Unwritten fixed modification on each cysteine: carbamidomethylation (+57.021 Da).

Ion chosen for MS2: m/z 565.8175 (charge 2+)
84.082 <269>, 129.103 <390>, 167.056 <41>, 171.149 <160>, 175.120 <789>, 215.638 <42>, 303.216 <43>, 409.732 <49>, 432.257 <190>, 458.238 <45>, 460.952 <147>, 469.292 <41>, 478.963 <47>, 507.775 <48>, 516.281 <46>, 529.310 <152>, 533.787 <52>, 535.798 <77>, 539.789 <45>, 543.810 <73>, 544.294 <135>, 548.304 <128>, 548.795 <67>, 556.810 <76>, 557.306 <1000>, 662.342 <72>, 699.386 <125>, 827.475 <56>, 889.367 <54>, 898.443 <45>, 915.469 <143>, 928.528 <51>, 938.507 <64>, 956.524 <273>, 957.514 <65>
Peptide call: VVNRTEKER
Estimated confidence: 99%
Molecular formula: C46H83N17O16 | Monoisotopic mass: 1129.6204 Da | Share of listed intensity explained: 69% | Backbone bonds with an ion: 6 of 8 | Neutral mass: 1129.620 Da
Peak labels:
84.082: imm K-NH3
171.149: a(2)
175.120: y(1)
409.732: y(6)++
432.257: y(3)
458.238: y(7)-NH3++
469.292: b(4)
507.775: y(8)-NH3++
516.281: y(8)++
556.810: precursor-H2O++
557.306: precursor-NH3++
662.342: y(5)
699.386: b(6)
827.475: b(7)
915.469: y(7)-NH3
928.528: a(8)
938.507: b(8)-H2O
956.524: b(8)

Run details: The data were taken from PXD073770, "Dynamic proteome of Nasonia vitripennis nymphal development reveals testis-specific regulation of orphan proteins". Taxon: Nasonia vitripennis. enzyme=trypsin. The peptides were measured on Q Exactive HF.